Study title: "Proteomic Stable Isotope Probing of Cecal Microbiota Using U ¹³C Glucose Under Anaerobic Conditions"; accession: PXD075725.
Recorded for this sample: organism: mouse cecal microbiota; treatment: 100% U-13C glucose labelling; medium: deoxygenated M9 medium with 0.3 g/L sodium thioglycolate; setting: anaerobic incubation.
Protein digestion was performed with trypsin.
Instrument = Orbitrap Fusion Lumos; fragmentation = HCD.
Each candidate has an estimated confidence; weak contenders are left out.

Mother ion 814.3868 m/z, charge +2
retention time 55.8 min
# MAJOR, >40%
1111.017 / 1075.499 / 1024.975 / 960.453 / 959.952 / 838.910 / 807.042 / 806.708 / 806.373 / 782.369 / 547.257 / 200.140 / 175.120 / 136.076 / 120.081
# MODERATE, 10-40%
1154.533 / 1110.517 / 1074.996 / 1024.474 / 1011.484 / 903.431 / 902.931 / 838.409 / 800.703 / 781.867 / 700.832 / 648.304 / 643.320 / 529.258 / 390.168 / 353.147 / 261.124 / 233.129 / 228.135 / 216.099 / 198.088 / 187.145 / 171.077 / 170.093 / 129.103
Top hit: NLPYESYITPMGDK
Confidence: 0.90
Monoisotopic mass: 1626.7600 Da
Precursor error: -0.6 ppm
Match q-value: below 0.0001
Observed mass: 1626.759 Da
Stretches of unproven order: N1-L2, P3-E5, S6-I8, P10-K14
Marked peaks:
- y1-H2O, 129.103
- imm(Y), 136.076
- a2, 200.140
- b2, 228.135
- y5, 547.257
- y6, 648.304
- y12(2+), 700.832
- y9, 1011.484